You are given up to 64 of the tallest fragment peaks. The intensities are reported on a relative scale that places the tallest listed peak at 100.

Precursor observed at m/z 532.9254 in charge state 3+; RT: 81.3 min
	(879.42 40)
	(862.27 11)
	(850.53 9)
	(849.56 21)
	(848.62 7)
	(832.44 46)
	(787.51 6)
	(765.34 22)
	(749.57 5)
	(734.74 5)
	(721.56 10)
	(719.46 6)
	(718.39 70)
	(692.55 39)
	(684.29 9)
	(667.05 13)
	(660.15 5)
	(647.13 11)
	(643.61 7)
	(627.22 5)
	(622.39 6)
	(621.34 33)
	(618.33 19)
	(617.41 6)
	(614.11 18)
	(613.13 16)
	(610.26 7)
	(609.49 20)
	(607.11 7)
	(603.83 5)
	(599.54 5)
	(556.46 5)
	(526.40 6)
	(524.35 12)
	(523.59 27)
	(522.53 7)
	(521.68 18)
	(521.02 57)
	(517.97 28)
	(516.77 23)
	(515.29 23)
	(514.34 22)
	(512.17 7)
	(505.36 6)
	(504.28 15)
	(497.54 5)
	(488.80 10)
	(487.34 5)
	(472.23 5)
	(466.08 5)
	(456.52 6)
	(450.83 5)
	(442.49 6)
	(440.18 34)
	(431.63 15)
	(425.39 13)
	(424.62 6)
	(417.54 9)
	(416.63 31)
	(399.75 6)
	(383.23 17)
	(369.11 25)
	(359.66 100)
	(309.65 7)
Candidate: KYDNPFNPPMFAR
Confidence: 0.99
Also possible: nothing close
Modifications: none; Molecular formula: C74H105N19O19S; Backbone bonds with an ion: 4 of 12; Protein match: Rqc2 homolog RqcH (rqcH, A0A0H3K7Q0); Taxon: Staphylococcus aureus; Precursor neutral mass: 1595.754 Da
Assigned peaks:
- b5 2+, 309.65
- y6 2+, 359.66
- b6 2+, 383.23
- y7 2+, 416.63
- b7 2+, 440.18
- b8 2+, 488.80
- b5, 618.33
- y5, 621.34
- y5 iso1, 622.39
- y6, 718.39
- y6 iso1, 719.46
- b6, 765.34
- y7, 832.44
- b7, 879.42

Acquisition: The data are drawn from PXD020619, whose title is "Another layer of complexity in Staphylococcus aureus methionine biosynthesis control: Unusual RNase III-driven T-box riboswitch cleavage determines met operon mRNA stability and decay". The biological source of the sample is Staphylococcus aureus subsp. aureus str. Newman. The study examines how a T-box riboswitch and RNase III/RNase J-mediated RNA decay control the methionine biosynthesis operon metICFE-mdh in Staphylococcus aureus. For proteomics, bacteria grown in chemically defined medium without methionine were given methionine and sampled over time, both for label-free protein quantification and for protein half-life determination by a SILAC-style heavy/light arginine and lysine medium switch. Sample details: strain: Newman; material: cells; medium: chemically defined medium without methionine; treatment: methionine addition after methionine deprivation; dose: 10 mM methionine; time: 240 min after methionine addition; method: Orbitrap Elite, label-free. Protein digestion was performed with trypsin. Fragmentation used: CID. Fragment tolerance: 0.5 m/z.